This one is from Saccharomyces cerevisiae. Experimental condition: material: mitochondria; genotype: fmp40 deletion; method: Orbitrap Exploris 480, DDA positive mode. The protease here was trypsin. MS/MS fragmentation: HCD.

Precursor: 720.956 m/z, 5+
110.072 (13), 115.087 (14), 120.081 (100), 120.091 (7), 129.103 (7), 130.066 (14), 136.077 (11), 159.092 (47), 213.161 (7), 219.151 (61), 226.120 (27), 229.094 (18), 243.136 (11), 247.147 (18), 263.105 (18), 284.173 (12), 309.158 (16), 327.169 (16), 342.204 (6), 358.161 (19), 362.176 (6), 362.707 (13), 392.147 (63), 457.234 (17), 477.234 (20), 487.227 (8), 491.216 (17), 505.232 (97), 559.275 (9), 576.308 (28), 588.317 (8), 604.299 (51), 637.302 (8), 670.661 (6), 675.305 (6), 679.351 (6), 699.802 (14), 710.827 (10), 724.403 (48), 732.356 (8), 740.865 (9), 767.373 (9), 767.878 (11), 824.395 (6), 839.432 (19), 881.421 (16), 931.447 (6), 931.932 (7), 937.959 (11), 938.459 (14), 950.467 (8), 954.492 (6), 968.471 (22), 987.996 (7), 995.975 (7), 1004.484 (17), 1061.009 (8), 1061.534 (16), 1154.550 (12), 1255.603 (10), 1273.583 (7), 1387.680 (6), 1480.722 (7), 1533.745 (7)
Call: FVNNIFPYHGYIHNYGAIPQTWEDPTIEHK
Chance of being right: 90%
Modifications: none
Molecular formula: C170H234N42O46
Theoretical neutral mass: 3599.7262 Da
Bonds covered: 10 of 29
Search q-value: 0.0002
Protein: Inorganic pyrophosphatase, mitochondrial (PPA2, P28239)
Residues: 112-141
Organism: Saccharomyces cerevisiae
Peak assignments: 110.072 imm. H; 120.081 imm. F; 129.103 y1-H2O; 136.077 imm. Y; 159.092 imm. W; 219.151 a2; 226.120 internal PQ; 229.094 internal NN; 243.136 internal IE; 247.147 b2; 284.173 y2; 309.158 internal PQT-H2O; 327.169 internal PQT; 362.707 y6 2+; 588.317 b5; 724.403 y6; 732.356 y12-NH3 2+; 740.865 y12 2+; 824.395 y14-NH3 2+; 839.432 y7; 931.447 b15-H2O 2+; 931.932 b15-NH3 2+; 950.467 y8-H2O; 968.471 y8; 995.975 b17-NH3 2+; 1004.484 b17 2+; 1061.009 b18 2+; 1154.550 y9; 1255.603 y10; 1480.722 y12